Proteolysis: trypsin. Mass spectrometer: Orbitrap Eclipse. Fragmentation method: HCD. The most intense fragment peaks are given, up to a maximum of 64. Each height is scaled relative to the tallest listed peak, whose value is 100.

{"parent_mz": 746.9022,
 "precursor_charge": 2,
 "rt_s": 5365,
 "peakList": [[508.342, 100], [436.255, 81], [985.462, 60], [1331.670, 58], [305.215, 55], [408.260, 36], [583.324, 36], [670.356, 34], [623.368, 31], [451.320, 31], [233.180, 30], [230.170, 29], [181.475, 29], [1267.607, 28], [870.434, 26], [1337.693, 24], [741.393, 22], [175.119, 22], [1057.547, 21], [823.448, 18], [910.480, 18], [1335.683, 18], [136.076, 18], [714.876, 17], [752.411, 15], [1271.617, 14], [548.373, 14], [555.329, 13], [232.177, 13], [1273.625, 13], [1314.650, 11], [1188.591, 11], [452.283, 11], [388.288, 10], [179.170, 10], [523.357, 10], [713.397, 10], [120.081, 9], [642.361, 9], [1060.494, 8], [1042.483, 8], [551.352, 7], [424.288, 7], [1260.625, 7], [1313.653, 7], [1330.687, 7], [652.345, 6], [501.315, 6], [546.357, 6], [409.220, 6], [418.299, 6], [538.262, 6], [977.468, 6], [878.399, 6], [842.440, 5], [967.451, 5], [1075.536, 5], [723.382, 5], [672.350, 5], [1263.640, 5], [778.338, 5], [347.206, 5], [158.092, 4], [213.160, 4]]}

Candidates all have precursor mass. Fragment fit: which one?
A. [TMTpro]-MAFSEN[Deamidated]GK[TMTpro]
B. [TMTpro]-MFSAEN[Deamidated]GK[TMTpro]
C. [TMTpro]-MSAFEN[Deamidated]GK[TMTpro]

B fits best. b and y ions matched: 10 for A, 14 for B and 10 for C.

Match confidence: very strong, 99%
Explained peaks: 120.081 [Imm-F]; 305.215 [tag ion]; 408.260 [a1]; 436.255 [b1]; 451.320 [y1]; 508.342 [y2]; 555.329 [a2]; 583.324 [b2]; 623.368 [y3]; 642.361 [a3]; 652.345 [b3-H2O]; 670.356 [b3]; 713.397 [a4]; 723.382 [b4-H2O]; 741.393 [b4]; 752.411 [y4]; 823.448 [y5]; 842.440 [a5]; 870.434 [b5]; 910.480 [y6]; 967.451 [b6-H2O]; 985.462 [b6]; 1042.483 [b7]; 1057.547 [y7]